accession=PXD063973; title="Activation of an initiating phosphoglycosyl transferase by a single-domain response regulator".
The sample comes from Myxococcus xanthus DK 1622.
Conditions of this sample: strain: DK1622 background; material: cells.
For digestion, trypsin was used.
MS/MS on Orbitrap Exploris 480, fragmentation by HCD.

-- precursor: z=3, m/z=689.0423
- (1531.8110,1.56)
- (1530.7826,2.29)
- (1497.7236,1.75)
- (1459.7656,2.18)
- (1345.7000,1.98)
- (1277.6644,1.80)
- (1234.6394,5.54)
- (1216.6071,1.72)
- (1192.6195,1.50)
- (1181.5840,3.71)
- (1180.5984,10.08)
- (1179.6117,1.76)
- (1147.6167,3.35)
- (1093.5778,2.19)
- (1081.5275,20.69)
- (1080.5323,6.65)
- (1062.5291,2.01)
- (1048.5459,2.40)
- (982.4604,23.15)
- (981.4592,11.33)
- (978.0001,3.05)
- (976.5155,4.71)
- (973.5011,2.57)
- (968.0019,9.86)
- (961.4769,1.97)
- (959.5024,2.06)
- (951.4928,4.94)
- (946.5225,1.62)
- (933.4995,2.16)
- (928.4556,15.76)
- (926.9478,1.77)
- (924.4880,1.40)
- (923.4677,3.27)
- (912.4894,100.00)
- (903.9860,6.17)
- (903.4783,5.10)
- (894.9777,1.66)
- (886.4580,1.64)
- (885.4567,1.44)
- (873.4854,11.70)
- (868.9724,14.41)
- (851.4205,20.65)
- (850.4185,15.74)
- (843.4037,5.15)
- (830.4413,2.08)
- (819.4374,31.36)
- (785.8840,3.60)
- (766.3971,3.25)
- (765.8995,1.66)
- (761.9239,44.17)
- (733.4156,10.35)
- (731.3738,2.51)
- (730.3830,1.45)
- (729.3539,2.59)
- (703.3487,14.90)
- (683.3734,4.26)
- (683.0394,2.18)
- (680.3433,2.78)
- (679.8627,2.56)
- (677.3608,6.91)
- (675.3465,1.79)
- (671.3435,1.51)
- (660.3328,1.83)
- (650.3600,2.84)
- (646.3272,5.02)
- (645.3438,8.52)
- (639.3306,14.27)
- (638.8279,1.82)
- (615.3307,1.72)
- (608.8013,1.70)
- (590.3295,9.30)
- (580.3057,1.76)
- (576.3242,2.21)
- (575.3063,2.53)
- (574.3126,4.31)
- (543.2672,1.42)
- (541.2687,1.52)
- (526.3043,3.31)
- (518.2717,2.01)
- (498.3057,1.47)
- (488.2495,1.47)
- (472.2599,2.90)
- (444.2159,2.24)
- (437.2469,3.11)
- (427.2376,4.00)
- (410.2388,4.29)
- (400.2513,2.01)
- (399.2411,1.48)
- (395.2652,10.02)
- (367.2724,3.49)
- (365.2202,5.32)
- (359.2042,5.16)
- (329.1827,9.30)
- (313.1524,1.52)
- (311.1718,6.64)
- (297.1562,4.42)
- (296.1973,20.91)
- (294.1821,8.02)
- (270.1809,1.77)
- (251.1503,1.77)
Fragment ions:
mz,ion
294.1821,y2 +FK
365.2202,y3 +A
590.3295,y5 +PQ
677.3608,y6 +S
873.4854,y8 +PV
437.2469,y8 2+
733.4156,y13 2+
761.9239,y14 2+ +G
819.4374,y15 2+ +D
868.9724,y16 2+ +V
912.4894,y17 2+ +S
976.5155,y18 2+ +Q
329.1827,b3 +LQS
1192.6195,b11
645.3438,b12 2+ +P
660.3328,y6-NH3
903.4783,y17-H2O 2+
903.9860,y17-NH3 2+
968.0019,y18-NH3 2+
311.1718,b3-H2O
410.2388,b4-H2O
951.4928,b18-NH3 2+
683.0394,parent-H2O 3+
683.3734,parent-NH3 3+
297.1562,internal PQA
313.1524,internal SPQ
580.3057,internal PVSPQA
Interpretation: LQSVDGPPRLEPVSPQAFK
Confidence in the match: 0.99
Molecular formula: C93H149N25O28; Theoretical neutral mass: 2064.1004 Da; Precursor mass error: +2.3 ppm; Matched intensity: 49%; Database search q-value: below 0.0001; From protein: Glycosyl transferase, group 1 (MXAN_2992, Q1D822); Position in protein: 862-880; Taxon: Myxococcus xanthus; Residues whose order the peaks leave open: P7-E11, P15-Q16, F18-K19
Apparently also in the isolation window: IVGIDLGTTHC[Carbamidomethyl]AVASVDPSR, charge 3, m/z 690.02; its peaks: b3 270.1809, y3 359.2042, y7 731.3738, y8 830.4413